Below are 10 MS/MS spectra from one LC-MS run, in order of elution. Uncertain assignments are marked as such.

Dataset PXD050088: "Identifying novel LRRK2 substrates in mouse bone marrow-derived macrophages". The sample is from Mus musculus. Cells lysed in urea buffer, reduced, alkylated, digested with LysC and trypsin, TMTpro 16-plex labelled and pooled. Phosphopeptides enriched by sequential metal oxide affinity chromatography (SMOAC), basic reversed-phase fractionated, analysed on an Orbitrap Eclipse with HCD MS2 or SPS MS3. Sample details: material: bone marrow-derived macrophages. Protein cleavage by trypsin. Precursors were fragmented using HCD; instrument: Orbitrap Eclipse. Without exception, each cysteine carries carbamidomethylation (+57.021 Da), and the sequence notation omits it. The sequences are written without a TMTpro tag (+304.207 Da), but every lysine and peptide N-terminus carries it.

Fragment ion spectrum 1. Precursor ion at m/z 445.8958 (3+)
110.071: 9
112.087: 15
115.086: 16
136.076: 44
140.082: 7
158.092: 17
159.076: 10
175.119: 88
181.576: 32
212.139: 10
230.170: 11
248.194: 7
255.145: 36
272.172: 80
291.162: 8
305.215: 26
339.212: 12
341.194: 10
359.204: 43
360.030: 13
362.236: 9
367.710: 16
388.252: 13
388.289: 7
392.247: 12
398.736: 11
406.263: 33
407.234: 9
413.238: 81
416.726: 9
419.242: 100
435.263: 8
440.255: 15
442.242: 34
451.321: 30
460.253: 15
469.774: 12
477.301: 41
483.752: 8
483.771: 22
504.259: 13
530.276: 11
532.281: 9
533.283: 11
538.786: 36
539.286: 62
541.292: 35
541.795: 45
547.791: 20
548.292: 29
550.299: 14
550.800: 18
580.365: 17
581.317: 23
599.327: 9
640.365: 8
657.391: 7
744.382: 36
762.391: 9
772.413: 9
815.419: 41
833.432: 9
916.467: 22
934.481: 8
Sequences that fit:
* TAYRTS[Phospho]PR | 55%
* TAYRT[Phospho]SPR | 45%
What each peak is, assuming the first:
110.071: 9 ?
112.087: 15 imm. R-NH3
115.086: 16 ?
136.076: 44 imm. Y
140.082: 7 ?
158.092: 17 y_1-NH3
159.076: 10 ?
175.119: 88 y_1
181.576: 32 ?
212.139: 10 ?
230.170: 11 ?
248.194: 7 ?
255.145: 36 y_2-NH3
272.172: 80 y_2
291.162: 8 ?
305.215: 26 intact tag
339.212: 12 ?
341.194: 10 y_3-H3PO4
359.204: 43 ?
360.030: 13 ?
362.236: 9 ?
367.710: 16 ?
388.252: 13 ?
388.289: 7 ?
392.247: 12 ?
398.736: 11 b_4++
406.263: 33 b_1
407.234: 9 ?
413.238: 81 p-H3PO4+++
416.726: 9 y_7-H3PO4++
419.242: 100 ?
435.263: 8 ?
440.255: 15 b_5-H2O++
442.242: 34 y_4-H3PO4
451.321: 30 ?
460.253: 15 ?
469.774: 12 ?
477.301: 41 b_2
483.752: 8 ?
483.771: 22 b_6-H3PO4++
504.259: 13 ?
530.276: 11 ?
532.281: 9 ?
533.283: 11 ?
538.786: 36 ?
539.286: 62 ?
541.292: 35 ?
541.795: 45 ?
547.791: 20 ?
548.292: 29 ?
550.299: 14 ?
550.800: 18 ?
580.365: 17 ?
581.317: 23 ?
599.327: 9 ?
640.365: 8 b_3
657.391: 7 ?
744.382: 36 ?
762.391: 9 ?
772.413: 9 ?
815.419: 41 ?
833.432: 9 ?
916.467: 22 ?
934.481: 8 ?

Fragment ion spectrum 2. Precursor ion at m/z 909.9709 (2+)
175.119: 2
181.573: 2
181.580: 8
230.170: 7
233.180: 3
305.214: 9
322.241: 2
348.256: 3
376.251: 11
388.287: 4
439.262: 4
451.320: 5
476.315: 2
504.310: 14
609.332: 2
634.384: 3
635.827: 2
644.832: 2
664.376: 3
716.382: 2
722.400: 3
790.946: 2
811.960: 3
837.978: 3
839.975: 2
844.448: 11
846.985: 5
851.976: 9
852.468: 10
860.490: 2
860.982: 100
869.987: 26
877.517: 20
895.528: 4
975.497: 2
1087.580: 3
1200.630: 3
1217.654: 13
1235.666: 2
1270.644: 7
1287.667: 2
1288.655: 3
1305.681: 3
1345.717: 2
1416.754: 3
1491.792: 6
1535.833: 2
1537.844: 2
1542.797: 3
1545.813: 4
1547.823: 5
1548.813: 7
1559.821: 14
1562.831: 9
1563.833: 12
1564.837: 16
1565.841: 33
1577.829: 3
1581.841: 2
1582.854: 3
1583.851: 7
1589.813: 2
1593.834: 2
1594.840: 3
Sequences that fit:
* AQPQDSRGGS[Phospho]K | 95%
Chemical formula: C60[13C]14H126N19[15N]4O27P
Share of listed intensity explained: 45%
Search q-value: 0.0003
Residues the ladder does not order: P3-D5, S6-R7, G8-S10
What each peak is:
175.119: 2 ?
181.573: 2 ?
181.580: 8 ?
230.170: 7 ?
233.180: 3 ?
305.214: 9 intact tag
322.241: 2 ?
348.256: 3 a_1
376.251: 11 b_1
388.287: 4 ?
439.262: 4 y_6-H3PO4++
451.320: 5 y_1
476.315: 2 a_2
504.310: 14 b_2
609.332: 2 y_9-H3PO4++
634.384: 3 y_4-H3PO4
635.827: 2 b_10-H3PO4++
644.832: 2 ?
664.376: 3 ?
716.382: 2 ?
722.400: 3 ?
790.946: 2 ?
811.960: 3 ?
837.978: 3 ?
839.975: 2 ?
844.448: 11 b_5
846.985: 5 ?
851.976: 9 ?
852.468: 10 ?
860.490: 2 ?
860.982: 100 p-H3PO4++
869.987: 26 ?
877.517: 20 y_6-H3PO4
895.528: 4 ?
975.497: 2 y_6
1087.580: 3 b_7
1200.630: 3 ?
1217.654: 13 y_9-H3PO4
1235.666: 2 ?
1270.644: 7 b_10-H3PO4
1287.667: 2 ?
1288.655: 3 ?
1305.681: 3 ?
1345.717: 2 y_10-H3PO4
1416.754: 3 ?
1491.792: 6 ?
1535.833: 2 ?
1537.844: 2 ?
1542.797: 3 ?
1545.813: 4 ?
1547.823: 5 ?
1548.813: 7 ?
1559.821: 14 ?
1562.831: 9 ?
1563.833: 12 ?
1564.837: 16 ?
1565.841: 33 ?
1577.829: 3 ?
1581.841: 2 ?
1582.854: 3 ?
1583.851: 7 ?
1589.813: 2 ?
1593.834: 2 ?
1594.840: 3 ?

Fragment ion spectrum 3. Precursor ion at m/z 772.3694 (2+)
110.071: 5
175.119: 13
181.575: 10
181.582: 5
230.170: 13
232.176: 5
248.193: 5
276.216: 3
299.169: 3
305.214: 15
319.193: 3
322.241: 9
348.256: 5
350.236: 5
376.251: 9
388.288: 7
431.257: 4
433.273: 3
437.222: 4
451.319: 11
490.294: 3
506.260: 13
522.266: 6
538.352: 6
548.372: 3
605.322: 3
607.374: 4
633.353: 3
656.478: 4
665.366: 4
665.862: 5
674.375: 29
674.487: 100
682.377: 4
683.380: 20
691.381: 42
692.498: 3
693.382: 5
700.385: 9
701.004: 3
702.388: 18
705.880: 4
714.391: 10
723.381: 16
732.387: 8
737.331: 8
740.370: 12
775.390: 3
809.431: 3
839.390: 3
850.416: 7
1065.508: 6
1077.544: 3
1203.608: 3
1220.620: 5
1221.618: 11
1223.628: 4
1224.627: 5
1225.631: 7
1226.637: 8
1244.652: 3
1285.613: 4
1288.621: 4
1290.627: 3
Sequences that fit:
* AGGM[Oxidation]SDS[Phospho]SK | 85%
Chemical formula: C47[13C]14H105N12[15N]4O25PS
Share of listed intensity explained: 17%
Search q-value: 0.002
Residues the ladder does not order: M4-D6
What each peak is:
110.071: 5 ?
175.119: 13 ?
181.575: 10 ?
181.582: 5 ?
230.170: 13 ?
232.176: 5 ?
248.193: 5 ?
276.216: 3 ?
299.169: 3 ?
305.214: 15 intact tag
319.193: 3 ?
322.241: 9 ?
348.256: 5 a_1
350.236: 5 ?
376.251: 9 b_1
388.288: 7 ?
431.257: 4 ?
433.273: 3 b_2
437.222: 4 ?
451.319: 11 y_1
490.294: 3 b_3
506.260: 13 ?
522.266: 6 ?
538.352: 6 y_2
548.372: 3 ?
605.322: 3 ?
607.374: 4 y_3-H3PO4
633.353: 3 ?
656.478: 4 ?
665.366: 4 ?
665.862: 5 ?
674.375: 29 ?
674.487: 100 ?
682.377: 4 ?
683.380: 20 ?
691.381: 42 ?
692.498: 3 ?
693.382: 5 ?
700.385: 9 ?
701.004: 3 ?
702.388: 18 ?
705.880: 4 ?
714.391: 10 ?
723.381: 16 p-H3PO4++
732.387: 8 ?
737.331: 8 ?
740.370: 12 p-CH4SO++
775.390: 3 b_6-CH4SO
809.431: 3 y_5-H3PO4
839.390: 3 b_6
850.416: 7 ?
1065.508: 6 ?
1077.544: 3 ?
1203.608: 3 ?
1220.620: 5 ?
1221.618: 11 ?
1223.628: 4 ?
1224.627: 5 ?
1225.631: 7 ?
1226.637: 8 ?
1244.652: 3 ?
1285.613: 4 ?
1288.621: 4 ?
1290.627: 3 ?

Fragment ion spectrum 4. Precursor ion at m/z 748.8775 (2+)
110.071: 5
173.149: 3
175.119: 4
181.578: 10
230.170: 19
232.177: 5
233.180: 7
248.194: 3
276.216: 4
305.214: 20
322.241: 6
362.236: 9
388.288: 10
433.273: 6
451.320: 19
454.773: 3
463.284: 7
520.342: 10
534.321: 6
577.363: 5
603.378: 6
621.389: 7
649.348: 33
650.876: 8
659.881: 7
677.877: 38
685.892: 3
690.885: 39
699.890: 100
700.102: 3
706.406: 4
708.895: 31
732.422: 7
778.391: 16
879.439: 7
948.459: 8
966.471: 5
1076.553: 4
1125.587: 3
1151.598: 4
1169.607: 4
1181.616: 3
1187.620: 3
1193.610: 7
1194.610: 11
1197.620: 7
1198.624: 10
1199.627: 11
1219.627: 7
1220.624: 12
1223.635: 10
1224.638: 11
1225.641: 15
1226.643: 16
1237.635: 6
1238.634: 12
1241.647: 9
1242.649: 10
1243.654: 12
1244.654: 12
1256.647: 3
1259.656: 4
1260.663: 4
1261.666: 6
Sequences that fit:
* GTADETS[Phospho]K | 99%
Chemical formula: C47[13C]14H104N11[15N]4O25P
Share of listed intensity explained: 35%
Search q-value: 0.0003
Residues the ladder does not order: none
What each peak is:
110.071: 5 ?
173.149: 3 ?
175.119: 4 ?
181.578: 10 ?
230.170: 19 ?
232.177: 5 ?
233.180: 7 ?
248.194: 3 ?
276.216: 4 ?
305.214: 20 intact tag
322.241: 6 ?
362.236: 9 b_1
388.288: 10 ?
433.273: 6 ?
451.320: 19 y_1
454.773: 3 ?
463.284: 7 b_2
520.342: 10 y_2-H3PO4
534.321: 6 b_3
577.363: 5 ?
603.378: 6 ?
621.389: 7 y_3-H3PO4
649.348: 33 b_4
650.876: 8 ?
659.881: 7 ?
677.877: 38 ?
685.892: 3 ?
690.885: 39 ?
699.890: 100 p-H3PO4++
700.102: 3 ?
706.406: 4 ?
708.895: 31 ?
732.422: 7 ?
778.391: 16 b_5
879.439: 7 b_6
948.459: 8 b_7-H3PO4
966.471: 5 ?
1076.553: 4 ?
1125.587: 3 ?
1151.598: 4 ?
1169.607: 4 ?
1181.616: 3 ?
1187.620: 3 ?
1193.610: 7 ?
1194.610: 11 ?
1197.620: 7 ?
1198.624: 10 ?
1199.627: 11 ?
1219.627: 7 ?
1220.624: 12 ?
1223.635: 10 ?
1224.638: 11 ?
1225.641: 15 ?
1226.643: 16 ?
1237.635: 6 ?
1238.634: 12 ?
1241.647: 9 ?
1242.649: 10 ?
1243.654: 12 ?
1244.654: 12 ?
1256.647: 3 ?
1259.656: 4 ?
1260.663: 4 ?
1261.666: 6 ?

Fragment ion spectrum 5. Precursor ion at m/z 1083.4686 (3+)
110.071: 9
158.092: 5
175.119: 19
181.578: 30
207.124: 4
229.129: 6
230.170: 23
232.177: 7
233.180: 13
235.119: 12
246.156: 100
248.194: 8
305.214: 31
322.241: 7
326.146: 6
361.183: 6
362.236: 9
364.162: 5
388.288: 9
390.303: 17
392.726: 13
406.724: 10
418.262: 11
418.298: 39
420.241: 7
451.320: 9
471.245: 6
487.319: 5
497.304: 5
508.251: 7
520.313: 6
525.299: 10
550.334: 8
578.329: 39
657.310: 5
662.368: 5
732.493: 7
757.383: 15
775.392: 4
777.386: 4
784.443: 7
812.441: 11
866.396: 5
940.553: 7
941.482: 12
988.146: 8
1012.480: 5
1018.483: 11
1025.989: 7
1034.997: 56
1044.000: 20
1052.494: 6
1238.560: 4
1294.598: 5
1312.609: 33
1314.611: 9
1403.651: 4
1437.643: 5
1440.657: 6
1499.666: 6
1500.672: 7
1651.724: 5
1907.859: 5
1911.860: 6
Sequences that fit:
* LCPHEQEDADCSS[Phospho]ES[Phospho]VKFDAR | 35%
* LCPHEQEDADCS[Phospho]S[Phospho]ESVKFDAR | 35%
* LCPHEQEDADCS[Phospho]SES[Phospho]VKFDAR | 30%
What each peak is, assuming the first:
110.071: 9 imm. H
158.092: 5 y_1-NH3
175.119: 19 y_1
181.578: 30 ?
207.124: 4 internal PH-CO
229.129: 6 y_2-NH3
230.170: 23 ?
232.177: 7 ?
233.180: 13 ?
235.119: 12 internal PH
246.156: 100 y_2
248.194: 8 ?
305.214: 31 intact tag
322.241: 7 ?
326.146: 6 ?
361.183: 6 y_3
362.236: 9 ?
364.162: 5 internal PHE
388.288: 9 ?
390.303: 17 a_1
392.726: 13 ?
406.724: 10 b_4++
418.262: 11 ?
418.298: 39 b_1
420.241: 7 ?
451.320: 9 ?
471.245: 6 b_5++
487.319: 5 ?
497.304: 5 ?
508.251: 7 y_4
520.313: 6 y_6++
525.299: 10 ?
550.334: 8 a_2
578.329: 39 b_2
657.310: 5 b_8++
662.368: 5 ?
732.493: 7 ?
757.383: 15 ?
775.392: 4 ?
777.386: 4 ?
784.443: 7 a_4
812.441: 11 b_4
866.396: 5 ?
940.553: 7 y_5
941.482: 12 b_5
988.146: 8 ?
1012.480: 5 ?
1018.483: 11 ?
1025.989: 7 ?
1034.997: 56 ?
1044.000: 20 ?
1052.494: 6 ?
1238.560: 4 ?
1294.598: 5 ?
1312.609: 33 ?
1314.611: 9 ?
1403.651: 4 ?
1437.643: 5 ?
1440.657: 6 ?
1499.666: 6 b_10
1500.672: 7 b_10 M+1
1651.724: 5 ?
1907.859: 5 ?
1911.860: 6 ?

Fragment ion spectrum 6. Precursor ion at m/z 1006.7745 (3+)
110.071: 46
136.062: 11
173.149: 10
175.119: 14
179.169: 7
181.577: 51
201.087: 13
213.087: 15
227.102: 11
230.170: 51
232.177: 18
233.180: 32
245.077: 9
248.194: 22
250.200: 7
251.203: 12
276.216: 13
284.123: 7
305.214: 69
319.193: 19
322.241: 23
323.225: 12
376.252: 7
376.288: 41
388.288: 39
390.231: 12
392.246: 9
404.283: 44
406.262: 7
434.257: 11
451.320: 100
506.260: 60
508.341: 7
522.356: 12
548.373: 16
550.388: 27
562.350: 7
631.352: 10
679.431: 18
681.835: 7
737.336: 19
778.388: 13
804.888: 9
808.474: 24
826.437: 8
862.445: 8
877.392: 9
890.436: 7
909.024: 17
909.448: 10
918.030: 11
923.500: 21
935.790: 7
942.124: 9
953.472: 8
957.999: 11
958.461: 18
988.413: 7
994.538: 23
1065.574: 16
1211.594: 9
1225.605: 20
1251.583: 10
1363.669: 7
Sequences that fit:
* VM[Oxidation]S[Phospho]SS[Phospho]NPDLTGSHCAADEEVK | 25%
* VM[Oxidation]SS[Phospho]S[Phospho]NPDLTGSHCAADEEVK | 25%
* VM[Oxidation]S[Phospho]S[Phospho]SNPDLTGSHCAADEEVK | 20%
* VM[Oxidation]SS[Phospho]SNPDLTGS[Phospho]HCAADEEVK | 5%
What each peak is, assuming the first:
110.071: 46 imm. H
136.062: 11 ?
173.149: 10 ?
175.119: 14 ?
179.169: 7 ?
181.577: 51 ?
201.087: 13 ?
213.087: 15 ?
227.102: 11 ?
230.170: 51 ?
232.177: 18 ?
233.180: 32 ?
245.077: 9 ?
248.194: 22 ?
250.200: 7 ?
251.203: 12 ?
276.216: 13 ?
284.123: 7 ?
305.214: 69 intact tag
319.193: 19 ?
322.241: 23 ?
323.225: 12 ?
376.252: 7 ?
376.288: 41 a_1
388.288: 39 ?
390.231: 12 ?
392.246: 9 ?
404.283: 44 b_1
406.262: 7 ?
434.257: 11 ?
451.320: 100 y_1
506.260: 60 ?
508.341: 7 ?
522.356: 12 ?
548.373: 16 ?
550.388: 27 y_2
562.350: 7 ?
631.352: 10 ?
679.431: 18 y_3
681.835: 7 y_9++
737.336: 19 ?
778.388: 13 ?
804.888: 9 ?
808.474: 24 y_4
826.437: 8 ?
862.445: 8 ?
877.392: 9 ?
890.436: 7 ?
909.024: 17 ?
909.448: 10 ?
918.030: 11 ?
923.500: 21 y_5
935.790: 7 ?
942.124: 9 ?
953.472: 8 ?
957.999: 11 ?
958.461: 18 y_15-NH3++
988.413: 7 b_6-H3PO4
994.538: 23 y_6
1065.574: 16 y_7
1211.594: 9 ?
1225.605: 20 y_8
1251.583: 10 ?
1363.669: 7 ?

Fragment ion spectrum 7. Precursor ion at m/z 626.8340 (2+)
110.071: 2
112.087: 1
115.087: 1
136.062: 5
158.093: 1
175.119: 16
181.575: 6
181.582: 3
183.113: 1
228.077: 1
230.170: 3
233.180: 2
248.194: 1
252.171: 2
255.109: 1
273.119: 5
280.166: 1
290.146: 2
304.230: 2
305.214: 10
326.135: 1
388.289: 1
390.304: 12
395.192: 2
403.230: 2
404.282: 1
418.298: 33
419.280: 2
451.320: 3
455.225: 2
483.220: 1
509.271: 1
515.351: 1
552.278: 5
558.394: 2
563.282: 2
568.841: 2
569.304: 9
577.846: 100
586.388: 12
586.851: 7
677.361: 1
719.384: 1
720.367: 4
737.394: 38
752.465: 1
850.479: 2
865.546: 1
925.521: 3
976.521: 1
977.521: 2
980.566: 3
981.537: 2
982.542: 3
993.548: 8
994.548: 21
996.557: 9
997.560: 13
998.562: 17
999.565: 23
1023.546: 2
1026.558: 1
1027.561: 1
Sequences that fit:
* LPAPS[Phospho]IDR | 99%
Chemical formula: C46[13C]7H91N12[15N]2O18P
Share of listed intensity explained: 59%
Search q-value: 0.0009
Residues the ladder does not order: P4-S5
What each peak is:
110.071: 2 ?
112.087: 1 imm. R-NH3
115.087: 1 ?
136.062: 5 ?
158.093: 1 y_1-NH3
175.119: 16 y_1
181.575: 6 ?
181.582: 3 ?
183.113: 1 ?
228.077: 1 ?
230.170: 3 ?
233.180: 2 ?
248.194: 1 ?
252.171: 2 ?
255.109: 1 ?
273.119: 5 y_2-NH3
280.166: 1 ?
290.146: 2 y_2
304.230: 2 ?
305.214: 10 intact tag
326.135: 1 ?
388.289: 1 ?
390.304: 12 a_1
395.192: 2 ?
403.230: 2 y_3
404.282: 1 ?
418.298: 33 b_1
419.280: 2 ?
451.320: 3 ?
455.225: 2 ?
483.220: 1 ?
509.271: 1 ?
515.351: 1 b_2
552.278: 5 ?
558.394: 2 a_3
563.282: 2 ?
568.841: 2 ?
569.304: 9 y_5-H3PO4
577.846: 100 p-H3PO4++
586.388: 12 b_3
586.851: 7 ?
677.361: 1 ?
719.384: 1 ?
720.367: 4 ?
737.394: 38 y_7-H3PO4
752.465: 1 b_5-H3PO4
850.479: 2 ?
865.546: 1 b_6-H3PO4
925.521: 3 ?
976.521: 1 ?
977.521: 2 ?
980.566: 3 b_7-H3PO4
981.537: 2 ?
982.542: 3 ?
993.548: 8 ?
994.548: 21 ?
996.557: 9 ?
997.560: 13 ?
998.562: 17 ?
999.565: 23 ?
1023.546: 2 ?
1026.558: 1 ?
1027.561: 1 ?

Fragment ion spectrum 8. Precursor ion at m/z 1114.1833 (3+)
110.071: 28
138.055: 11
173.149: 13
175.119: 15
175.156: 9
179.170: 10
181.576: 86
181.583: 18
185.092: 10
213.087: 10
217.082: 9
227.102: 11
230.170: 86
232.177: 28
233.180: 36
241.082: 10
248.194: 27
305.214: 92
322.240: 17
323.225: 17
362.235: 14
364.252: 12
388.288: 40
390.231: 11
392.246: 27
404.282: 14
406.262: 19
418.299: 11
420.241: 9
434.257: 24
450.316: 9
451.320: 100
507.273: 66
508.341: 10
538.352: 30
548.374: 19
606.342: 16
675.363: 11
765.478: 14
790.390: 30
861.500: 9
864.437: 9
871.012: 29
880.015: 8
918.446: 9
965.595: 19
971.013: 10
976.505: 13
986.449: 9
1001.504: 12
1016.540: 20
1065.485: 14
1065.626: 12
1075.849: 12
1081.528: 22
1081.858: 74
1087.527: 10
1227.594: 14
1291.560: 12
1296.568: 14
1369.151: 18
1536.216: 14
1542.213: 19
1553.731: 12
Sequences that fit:
* SDVS[Phospho]DQEEDEESERCPVSINLSK | 99%
Chemical formula: C121[13C]14H221N32[15N]4O57PS
Share of listed intensity explained: 40%
Residues the ladder does not order: S4-D9, E10-V17, S18-I19, N20-L21
What each peak is:
110.071: 28 ?
138.055: 11 ?
173.149: 13 ?
175.119: 15 ?
175.156: 9 ?
179.170: 10 ?
181.576: 86 ?
181.583: 18 ?
185.092: 10 ?
213.087: 10 ?
217.082: 9 ?
227.102: 11 ?
230.170: 86 ?
232.177: 28 ?
233.180: 36 ?
241.082: 10 ?
248.194: 27 ?
305.214: 92 intact tag
322.240: 17 ?
323.225: 17 ?
362.235: 14 ?
364.252: 12 a_1
388.288: 40 ?
390.231: 11 ?
392.246: 27 b_1
404.282: 14 ?
406.262: 19 ?
418.299: 11 ?
420.241: 9 ?
434.257: 24 ?
450.316: 9 ?
451.320: 100 y_1
507.273: 66 b_2
508.341: 10 ?
538.352: 30 y_2
548.374: 19 ?
606.342: 16 b_3
675.363: 11 b_4-H3PO4
765.478: 14 y_4
790.390: 30 b_5-H3PO4
861.500: 9 ?
864.437: 9 ?
871.012: 29 ?
880.015: 8 ?
918.446: 9 b_6-H3PO4
965.595: 19 y_6
971.013: 10 ?
976.505: 13 y_14++
986.449: 9 ?
1001.504: 12 ?
1016.540: 20 ?
1065.485: 14 ?
1065.626: 12 ?
1075.849: 12 ?
1081.528: 22 p-H3PO4+++
1081.858: 74 p-H3PO4+++ M+1
1087.527: 10 ?
1227.594: 14 ?
1291.560: 12 b_9-H3PO4
1296.568: 14 b_20-H3PO4++
1369.151: 18 ?
1536.216: 14 ?
1542.213: 19 ?
1553.731: 12 ?

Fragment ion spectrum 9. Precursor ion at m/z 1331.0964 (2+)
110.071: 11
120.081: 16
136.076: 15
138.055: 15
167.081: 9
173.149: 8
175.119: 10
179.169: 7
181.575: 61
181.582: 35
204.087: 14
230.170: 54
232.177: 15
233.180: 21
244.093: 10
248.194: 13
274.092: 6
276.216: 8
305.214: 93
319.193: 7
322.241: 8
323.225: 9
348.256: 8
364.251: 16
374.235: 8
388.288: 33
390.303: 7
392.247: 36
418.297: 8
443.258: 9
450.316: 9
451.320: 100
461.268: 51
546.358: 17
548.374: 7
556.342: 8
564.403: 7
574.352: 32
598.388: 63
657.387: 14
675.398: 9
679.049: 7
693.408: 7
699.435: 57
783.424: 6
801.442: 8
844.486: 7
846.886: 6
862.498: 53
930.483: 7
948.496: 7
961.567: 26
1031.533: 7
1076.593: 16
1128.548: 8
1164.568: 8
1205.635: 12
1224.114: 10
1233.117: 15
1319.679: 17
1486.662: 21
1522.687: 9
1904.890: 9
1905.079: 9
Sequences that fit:
* SSLTGS[Phospho]ET[Phospho]DNEDVYTFK | 45%
* SS[Phospho]LTGSET[Phospho]DNEDVYTFK | 35%
* S[Phospho]SLTGSET[Phospho]DNEDVYTFK | 5%
What each peak is, assuming the first:
110.071: 11 ?
120.081: 16 imm. F
136.076: 15 imm. Y
138.055: 15 ?
167.081: 9 ?
173.149: 8 ?
175.119: 10 ?
179.169: 7 ?
181.575: 61 ?
181.582: 35 ?
204.087: 14 ?
230.170: 54 ?
232.177: 15 ?
233.180: 21 ?
244.093: 10 internal NE
248.194: 13 ?
274.092: 6 ?
276.216: 8 ?
305.214: 93 intact tag
319.193: 7 ?
322.241: 8 ?
323.225: 9 ?
348.256: 8 ?
364.251: 16 a_1
374.235: 8 ?
388.288: 33 ?
390.303: 7 ?
392.247: 36 b_1
418.297: 8 ?
443.258: 9 ?
450.316: 9 ?
451.320: 100 y_1
461.268: 51 b_2-H2O
546.358: 17 ?
548.374: 7 ?
556.342: 8 ?
564.403: 7 ?
574.352: 32 b_3-H2O
598.388: 63 y_2
657.387: 14 ?
675.398: 9 b_4-H2O
679.049: 7 ?
693.408: 7 b_4
699.435: 57 y_3
783.424: 6 ?
801.442: 8 ?
844.486: 7 y_4-H2O
846.886: 6 ?
862.498: 53 y_4
930.483: 7 ?
948.496: 7 b_7-H3PO4
961.567: 26 y_5
1031.533: 7 ?
1076.593: 16 y_6
1128.548: 8 ?
1164.568: 8 ?
1205.635: 12 y_7
1224.114: 10 ?
1233.117: 15 ?
1319.679: 17 y_8
1486.662: 21 ?
1522.687: 9 ?
1904.890: 9 ?
1905.079: 9 ?

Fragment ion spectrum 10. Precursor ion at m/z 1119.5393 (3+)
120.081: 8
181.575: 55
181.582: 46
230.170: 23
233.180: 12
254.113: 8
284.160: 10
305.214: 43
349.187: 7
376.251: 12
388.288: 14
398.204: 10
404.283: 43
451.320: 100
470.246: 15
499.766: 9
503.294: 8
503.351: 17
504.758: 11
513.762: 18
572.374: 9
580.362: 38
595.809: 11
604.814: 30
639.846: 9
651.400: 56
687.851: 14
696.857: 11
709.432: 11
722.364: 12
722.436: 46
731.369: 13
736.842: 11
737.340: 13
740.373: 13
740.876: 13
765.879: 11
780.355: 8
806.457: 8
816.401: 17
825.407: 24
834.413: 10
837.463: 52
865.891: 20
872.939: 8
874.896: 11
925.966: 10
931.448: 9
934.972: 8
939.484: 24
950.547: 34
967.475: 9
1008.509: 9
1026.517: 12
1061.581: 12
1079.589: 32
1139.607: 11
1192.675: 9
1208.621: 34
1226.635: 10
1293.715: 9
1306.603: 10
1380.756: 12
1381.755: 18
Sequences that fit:
* VVS[Phospho]HDDSLS[Phospho]PSSSTLSTLELDAAEK | 25%
* VVS[Phospho]HDDSLSPS[Phospho]SSTLSTLELDAAEK | 25%
* VVS[Phospho]HDDSLSPSS[Phospho]STLSTLELDAAEK | 15%
* VVS[Phospho]HDDSLSPSSS[Phospho]TLSTLELDAAEK | 15%
What each peak is, assuming the first:
120.081: 8 ?
181.575: 55 ?
181.582: 46 ?
230.170: 23 ?
233.180: 12 ?
254.113: 8 ?
284.160: 10 ?
305.214: 43 intact tag
349.187: 7 ?
376.251: 12 ?
388.288: 14 ?
398.204: 10 ?
404.283: 43 b_1
451.320: 100 y_1
470.246: 15 b_6-H3PO4++
499.766: 9 ?
503.294: 8 ?
503.351: 17 b_2
504.758: 11 ?
513.762: 18 b_7-H3PO4++
572.374: 9 b_3-H3PO4
580.362: 38 y_2
595.809: 11 ?
604.814: 30 ?
639.846: 9 ?
651.400: 56 y_3
687.851: 14 ?
696.857: 11 ?
709.432: 11 b_4-H3PO4
722.364: 12 ?
722.436: 46 y_4
731.369: 13 ?
736.842: 11 ?
737.340: 13 ?
740.373: 13 ?
740.876: 13 ?
765.879: 11 ?
780.355: 8 ?
806.457: 8 ?
816.401: 17 ?
825.407: 24 ?
834.413: 10 ?
837.463: 52 y_5
865.891: 20 ?
872.939: 8 ?
874.896: 11 ?
925.966: 10 ?
931.448: 9 ?
934.972: 8 ?
939.484: 24 b_6-H3PO4
950.547: 34 y_6
967.475: 9 ?
1008.509: 9 ?
1026.517: 12 b_7-H3PO4
1061.581: 12 y_7-H2O
1079.589: 32 y_7
1139.607: 11 b_8-H3PO4
1192.675: 9 y_8
1208.621: 34 ?
1226.635: 10 ?
1293.715: 9 y_9
1306.603: 10 b_9-H3PO4
1380.756: 12 y_10
1381.755: 18 y_10 M+1